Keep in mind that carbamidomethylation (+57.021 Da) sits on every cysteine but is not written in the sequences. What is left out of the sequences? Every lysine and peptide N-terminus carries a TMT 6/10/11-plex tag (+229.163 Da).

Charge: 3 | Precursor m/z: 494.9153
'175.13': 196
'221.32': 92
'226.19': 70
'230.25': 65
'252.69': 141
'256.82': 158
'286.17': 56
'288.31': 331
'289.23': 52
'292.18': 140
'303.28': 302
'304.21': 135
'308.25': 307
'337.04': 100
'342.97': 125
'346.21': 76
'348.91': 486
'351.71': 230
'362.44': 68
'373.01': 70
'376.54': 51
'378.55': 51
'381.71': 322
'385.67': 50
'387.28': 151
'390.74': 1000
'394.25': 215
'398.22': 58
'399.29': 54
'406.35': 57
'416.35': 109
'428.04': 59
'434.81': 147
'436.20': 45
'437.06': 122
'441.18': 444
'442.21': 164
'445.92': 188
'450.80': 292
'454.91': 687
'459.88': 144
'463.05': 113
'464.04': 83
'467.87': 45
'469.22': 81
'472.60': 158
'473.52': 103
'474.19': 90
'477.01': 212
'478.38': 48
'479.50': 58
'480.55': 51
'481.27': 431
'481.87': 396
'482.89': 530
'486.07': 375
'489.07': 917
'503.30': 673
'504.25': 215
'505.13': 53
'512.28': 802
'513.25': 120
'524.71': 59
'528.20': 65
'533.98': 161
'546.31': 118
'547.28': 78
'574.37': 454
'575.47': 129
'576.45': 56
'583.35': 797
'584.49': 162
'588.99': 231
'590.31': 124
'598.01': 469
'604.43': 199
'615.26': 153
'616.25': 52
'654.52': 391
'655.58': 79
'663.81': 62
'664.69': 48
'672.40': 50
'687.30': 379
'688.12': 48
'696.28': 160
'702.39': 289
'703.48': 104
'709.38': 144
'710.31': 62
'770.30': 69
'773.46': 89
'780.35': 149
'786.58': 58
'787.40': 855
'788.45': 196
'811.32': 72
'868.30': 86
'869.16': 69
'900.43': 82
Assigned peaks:
175.13,y1 +R
441.18,y3 +HE
221.32,y3²⁺
512.28,y4 +A
256.82,y4²⁺
583.35,y5 +A
292.18,y5²⁺
696.28,y6 +L
348.91,y6²⁺
811.32,y7 +D
406.35,y7²⁺
868.30,y8 +G
434.81,y8²⁺
615.26,b3 +CPQ
672.40,b4 +G
787.40,b5 +D
394.25,b5²⁺
900.43,b6 +L
450.80,b6²⁺
486.07,b7²⁺ +A
590.31,b9²⁺ +AH
286.17,y2-H2O
469.22,b2-H2O
489.07,precursor-H2O³⁺
442.21,y3+i
513.25,y4+i
584.49,y5+i
616.25,b3+i
788.45,b5+i
Putative peptide: CPQGDLAAHER (99%)
Molecular formula: C58[13C]4H100N19[15N]O20S; Share of listed intensity explained: 38%; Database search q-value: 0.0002; Precursor neutral mass: 1481.724 Da; Stretches of unproven order: C1-Q3

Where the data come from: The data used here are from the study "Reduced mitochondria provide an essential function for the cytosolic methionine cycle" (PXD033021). The origin of the sample is Paratrimastix pyriformis. Experimental condition: material: cells; tmt channels: differential centrifugation subcellular fractions (LOPIT). enzyme=trypsin. For these measurements the instrument was Orbitrap Fusion and fragmentation was done by CID. Fragments were measured at unit resolution, so match them within 0.5 m/z.